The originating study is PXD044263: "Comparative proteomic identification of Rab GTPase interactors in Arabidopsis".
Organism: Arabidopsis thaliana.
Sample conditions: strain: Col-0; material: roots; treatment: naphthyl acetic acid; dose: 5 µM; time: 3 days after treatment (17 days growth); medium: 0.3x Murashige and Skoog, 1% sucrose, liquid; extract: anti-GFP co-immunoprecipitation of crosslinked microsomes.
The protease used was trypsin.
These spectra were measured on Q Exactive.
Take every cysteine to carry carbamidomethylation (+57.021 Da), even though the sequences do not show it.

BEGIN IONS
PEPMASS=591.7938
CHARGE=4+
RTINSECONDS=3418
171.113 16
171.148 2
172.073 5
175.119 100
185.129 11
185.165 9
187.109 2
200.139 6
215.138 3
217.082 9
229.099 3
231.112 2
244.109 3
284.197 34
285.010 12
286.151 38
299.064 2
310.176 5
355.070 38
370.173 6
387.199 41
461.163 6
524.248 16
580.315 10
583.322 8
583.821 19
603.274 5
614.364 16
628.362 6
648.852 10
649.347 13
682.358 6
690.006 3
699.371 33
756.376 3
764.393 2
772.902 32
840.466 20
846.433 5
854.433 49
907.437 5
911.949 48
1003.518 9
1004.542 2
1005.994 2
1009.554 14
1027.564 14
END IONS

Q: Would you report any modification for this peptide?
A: No reportable modification.

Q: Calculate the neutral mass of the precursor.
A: The calculation (m/z − 1.00728) × 4 returns 2363.146 Da.

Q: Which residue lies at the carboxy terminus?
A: That is arginine (R).

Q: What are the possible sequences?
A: ALNGWDYFTHRYPEKVPDR
Estimated confidence: confident, 99%

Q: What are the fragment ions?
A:
  175.119 y1
  854.433 y13 2+
  911.949 y14 2+
  387.199 y3
  699.371 y11 2+
  772.902 y12 2+
  840.466 y7
  614.364 y5
  649.347 y10 2+ M+1
  185.129 b2
  648.852 y10 2+
  580.315 y9 2+
  1003.518 y8
  370.173 y3-NH3
  603.274 b10 2+
  172.073 internal NG
  244.109 internal GW
  764.393 y12-NH3 2+

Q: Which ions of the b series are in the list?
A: b2 and b10.

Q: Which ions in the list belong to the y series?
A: y1, y3, y5, y7, y8, y9, y10, y11, y12, y13 and y14.

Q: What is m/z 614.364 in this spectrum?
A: The ion at m/z 614.364 is y5, corresponding to the last 5 residues (KVPDR), charge 1+.

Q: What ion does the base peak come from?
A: m/z 175.119 is identified as y1, representing the last residue (R), charge 1+.